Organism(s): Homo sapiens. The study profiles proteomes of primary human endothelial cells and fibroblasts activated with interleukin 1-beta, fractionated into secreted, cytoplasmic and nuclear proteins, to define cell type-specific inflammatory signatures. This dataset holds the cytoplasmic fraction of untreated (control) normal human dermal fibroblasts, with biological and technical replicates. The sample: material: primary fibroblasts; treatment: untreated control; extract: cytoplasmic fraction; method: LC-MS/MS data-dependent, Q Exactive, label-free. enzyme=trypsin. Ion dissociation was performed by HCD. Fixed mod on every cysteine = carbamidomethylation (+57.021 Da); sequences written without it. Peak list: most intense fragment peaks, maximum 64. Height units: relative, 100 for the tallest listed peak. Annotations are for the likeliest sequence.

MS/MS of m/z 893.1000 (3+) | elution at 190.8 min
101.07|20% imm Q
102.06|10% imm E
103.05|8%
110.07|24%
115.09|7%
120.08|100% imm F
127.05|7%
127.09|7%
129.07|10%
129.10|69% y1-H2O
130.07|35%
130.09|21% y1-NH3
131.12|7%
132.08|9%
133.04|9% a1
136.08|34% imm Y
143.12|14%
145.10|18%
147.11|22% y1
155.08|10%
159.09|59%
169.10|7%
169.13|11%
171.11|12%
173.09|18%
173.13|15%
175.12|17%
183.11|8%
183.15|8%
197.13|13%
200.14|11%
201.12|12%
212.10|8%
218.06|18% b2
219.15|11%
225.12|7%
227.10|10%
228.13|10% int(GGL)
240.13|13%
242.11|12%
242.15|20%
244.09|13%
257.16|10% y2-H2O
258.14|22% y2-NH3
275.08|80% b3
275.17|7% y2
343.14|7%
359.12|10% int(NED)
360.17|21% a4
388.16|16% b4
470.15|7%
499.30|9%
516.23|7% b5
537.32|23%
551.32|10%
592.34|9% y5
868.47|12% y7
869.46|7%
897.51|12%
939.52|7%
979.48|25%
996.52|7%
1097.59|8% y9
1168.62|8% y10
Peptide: CGGLQLQNEDVYMATKFEGFIQK picked at isotope +1 (prob. 0.90)
Modified residues: only the fixed ones; Share of listed intensity explained: 49%; Protein: Mitochondrial 10-formyltetrahydrofolate dehydrogenase (ALDH1L2, Q3SY69); Organism: Homo sapiens; Neutral mass: 2676.278 Da (M+1 peak); Order not shown by the fragments: C1-G2, L6-M13, T15-K16, F17-E18, G19-I21